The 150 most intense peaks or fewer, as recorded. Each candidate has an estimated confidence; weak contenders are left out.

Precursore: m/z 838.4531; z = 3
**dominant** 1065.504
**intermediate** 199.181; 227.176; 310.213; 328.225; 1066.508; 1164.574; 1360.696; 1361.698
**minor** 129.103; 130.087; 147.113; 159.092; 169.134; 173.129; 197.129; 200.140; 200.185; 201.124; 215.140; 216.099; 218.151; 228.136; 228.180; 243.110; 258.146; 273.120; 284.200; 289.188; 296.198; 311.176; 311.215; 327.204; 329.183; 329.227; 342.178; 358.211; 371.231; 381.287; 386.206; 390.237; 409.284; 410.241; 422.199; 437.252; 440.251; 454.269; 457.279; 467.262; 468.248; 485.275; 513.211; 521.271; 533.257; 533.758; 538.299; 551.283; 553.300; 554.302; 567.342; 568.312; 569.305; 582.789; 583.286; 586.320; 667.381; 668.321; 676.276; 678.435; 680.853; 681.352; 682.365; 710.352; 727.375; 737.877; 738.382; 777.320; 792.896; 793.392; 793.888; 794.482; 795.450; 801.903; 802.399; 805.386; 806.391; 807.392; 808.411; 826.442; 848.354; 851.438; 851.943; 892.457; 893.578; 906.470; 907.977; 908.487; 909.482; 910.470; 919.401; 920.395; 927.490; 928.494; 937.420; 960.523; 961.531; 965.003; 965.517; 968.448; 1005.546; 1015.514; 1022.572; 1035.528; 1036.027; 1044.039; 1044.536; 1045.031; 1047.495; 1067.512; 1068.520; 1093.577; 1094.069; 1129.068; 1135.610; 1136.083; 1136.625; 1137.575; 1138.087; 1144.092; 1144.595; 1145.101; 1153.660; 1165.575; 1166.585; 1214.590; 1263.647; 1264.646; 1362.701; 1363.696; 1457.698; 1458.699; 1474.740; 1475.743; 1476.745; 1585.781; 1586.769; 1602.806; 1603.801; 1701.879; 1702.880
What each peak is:
- y1 +K, 147.113
- y2 +A, 218.151
- y3 +A, 289.188
- y4 +T, 390.237
- y5 +Y, 553.300
- y6 +D, 668.321
- y7 +H, 805.386
- y8 +Y, 968.448
- y9 +P, 1065.504
- y9(2+), 533.257
- y10 +V, 1164.574
- y10(2+), 582.789
- y11 +V, 1263.647
- y12 +P, 1360.696
- y12(2+), 680.853
- y13 +N, 1474.740
- y13(2+), 737.877
- y14 +Q, 1602.806
- y14(2+), 801.903
- y15 +V, 1701.879
- y15(2+), 851.438
- y16(2+) +L, 907.977
- y17(2+) +N, 965.003
- y18(2+) +T, 1015.514
- y19(2+) +G, 1044.039
- y20(2+) +V, 1093.577
- y21(2+) +T, 1144.092
- b2 +II, 227.176
- b3 +T, 328.225
- b11, 1153.660
- y1-H2O, 129.103
- y1-NH3, 130.087
- y2-H2O, 200.140
- y2-NH3, 201.124
- y9-H2O, 1047.495
- y13-NH3, 1457.698
- y14-NH3, 1585.781
- y14-H2O(2+), 792.896
- y14-NH3(2+), 793.392
- y19-NH3(2+), 1035.528
- b3-H2O, 310.213
- b4-H2O, 409.284
- b8-H2O, 794.482
- a2, 199.181
- int. PV-CO, 169.134
- int. PV, 197.129
- int. IT, 215.140
- int. TN, 216.099
- int. NL, 228.136
- int. QN, 243.110
- int. TVG, 258.146
- int. GTN, 273.120
- int. PVV, 296.198
- int. NLV, 327.204
- int. TNL, 329.183
- int. VQN, 342.178
- int. ITVG, 371.231
- int. GTNL, 386.206
- int. NPVV, 410.241
- int. PYHD, 513.211
- int. PYHDY, 676.276
- int. PYHDYT, 777.320
- a2 iso1, 200.185
- b2 iso1, 228.180
- b3-H2O iso1, 311.215
- b3 iso1, 329.227
- y9(2+) iso1, 533.758
- y5 iso1, 554.302
- y10(2+) iso1, 583.286
- y12(2+) iso1, 681.352
- y13(2+) iso1, 738.382
- y14-NH3(2+) iso1, 793.888
- y14(2+) iso1, 802.399
- y7 iso1, 806.391
- y7 iso2, 807.392
- y15(2+) iso1, 851.943
- y19-NH3(2+) iso1, 1036.027
- y19(2+) iso1, 1044.536
- y19(2+) iso2, 1045.031
- y9 iso1, 1066.508
- y9 iso2, 1067.512
- y9 iso3, 1068.520
- y20(2+) iso1, 1094.069
- y21(2+) iso1, 1144.595
- y21(2+) iso2, 1145.101
- y10 iso1, 1165.575
- y10 iso2, 1166.585
- y11 iso1, 1264.646
- y12 iso1, 1361.698
- y12 iso2, 1362.701
- y12 iso3, 1363.696
- y13-NH3 iso1, 1458.699
- y13 iso1, 1475.743
- y13 iso2, 1476.745
- y14 iso1, 1603.801
- y15 iso1, 1702.880
Call: IITVGTNLVQNPVVPYHDYTAAK
Confidence in the match: 99%
Mods: none
Molecular formula: C115H181N29O34
Precursor neutral mass: 2512.337 Da

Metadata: The protease used was trypsin. Acquisition details: instrument Q Exactive, fragmentation HCD.